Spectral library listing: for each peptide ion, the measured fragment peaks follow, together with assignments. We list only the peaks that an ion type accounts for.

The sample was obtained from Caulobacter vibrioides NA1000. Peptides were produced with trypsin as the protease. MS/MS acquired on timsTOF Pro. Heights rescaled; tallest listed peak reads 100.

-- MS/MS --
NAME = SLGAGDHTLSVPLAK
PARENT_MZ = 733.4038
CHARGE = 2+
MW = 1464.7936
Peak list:
428.2848 : 16 y4
483.2961 : 2 y9++
527.3599 : 3 y5
604.8295 : 2 y12++
633.3497 : 4 y13++
651.3513 : 2 b14-H2O++
711.3450 : 2 a8
724.3994 : 5 precursor-H2O++
727.4733 : 2 y7
739.3422 : 6 b8
828.5164 : 2 y8
1020.5088 : 1 b11-H2O
1021.5172 : 1 b11-H2O 13C
1038.5261 : 4 b11
1265.6779 : 10 y13
1465.8063 : 100 precursor
Confidence in the match: firm, 99%